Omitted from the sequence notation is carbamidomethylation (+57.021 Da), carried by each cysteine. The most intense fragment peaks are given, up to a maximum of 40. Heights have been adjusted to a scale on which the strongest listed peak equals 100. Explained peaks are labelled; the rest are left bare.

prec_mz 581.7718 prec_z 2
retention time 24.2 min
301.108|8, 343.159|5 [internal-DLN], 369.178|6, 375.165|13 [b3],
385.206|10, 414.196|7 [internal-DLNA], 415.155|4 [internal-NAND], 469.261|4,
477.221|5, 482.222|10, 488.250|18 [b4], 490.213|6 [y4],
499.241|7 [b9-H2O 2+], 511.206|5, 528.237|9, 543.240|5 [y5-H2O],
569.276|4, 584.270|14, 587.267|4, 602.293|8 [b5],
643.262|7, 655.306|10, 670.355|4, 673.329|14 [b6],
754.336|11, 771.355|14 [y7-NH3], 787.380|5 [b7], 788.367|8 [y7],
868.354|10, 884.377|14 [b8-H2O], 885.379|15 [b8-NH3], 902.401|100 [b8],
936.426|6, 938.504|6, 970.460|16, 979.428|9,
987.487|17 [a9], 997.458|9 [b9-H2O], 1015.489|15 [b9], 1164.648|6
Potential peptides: {"MKDLNANDLE": 0.50, "MKDLNANDIE": 0.50}
Mass alone cannot separate the I and L versions.
Observed mass: 1161.529 Da

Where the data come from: The sample was prepared from Caulobacter vibrioides NA1000. Sample conditions: strain: NA1000; medium: PYE. Enzymatic digestion was performed using trypsin. Mass spectrometer: timsTOF Pro.